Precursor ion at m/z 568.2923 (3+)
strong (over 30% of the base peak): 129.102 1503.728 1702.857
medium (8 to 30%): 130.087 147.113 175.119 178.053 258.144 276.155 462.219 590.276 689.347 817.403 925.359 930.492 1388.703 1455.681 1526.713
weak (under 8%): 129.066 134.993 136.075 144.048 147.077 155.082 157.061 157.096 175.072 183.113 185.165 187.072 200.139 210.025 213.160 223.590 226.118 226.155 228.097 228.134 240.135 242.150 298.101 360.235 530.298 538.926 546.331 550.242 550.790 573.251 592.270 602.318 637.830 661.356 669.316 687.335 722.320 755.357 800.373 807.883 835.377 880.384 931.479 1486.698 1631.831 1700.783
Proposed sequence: AKDNSEKLQVQGEEK [secure, 99%]
Modifications: none | Calculated monoisotopic mass: 1701.8533 Da | Bonds covered: 11 of 14 | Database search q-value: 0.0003 | Organism: Saccharomyces cerevisiae
Interpreted peaks: 129.102 y1-H2O | 1503.728 y13 | 1702.857 parent | 147.113 y1 | 689.347 y6 | 817.403 y7 | 590.276 y5 | 1388.703 y12 | 258.144 y2-H2O | 130.087 y1-NH3 | 930.492 y8 | 462.219 y4 | 276.155 y2 | 200.139 b2 | 800.373 y7-NH3 | 573.251 y5-NH3 | 1486.698 y13-NH3 | 1631.831 y14 | 637.830 y11 2+ | 183.113 b2-NH3

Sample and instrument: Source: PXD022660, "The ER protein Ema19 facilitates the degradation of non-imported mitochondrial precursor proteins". The study covers Chlamydomonas reinhardtii and Saccharomyces cerevisiae. The study asks how the ER membrane protein Ema19 affects the fate of mitochondrial precursor proteins that fail to be imported in yeast. The sample: material: cell lysate; medium: full medium with 2% glucose; extract: GFP-Trap co-immunoprecipitation, on-bead tryptic digest. Digestion: trypsin. Spectrometer: Q Exactive HF. Fragment m/z values are singly charged equivalents where a charge could be assigned, and as recorded otherwise.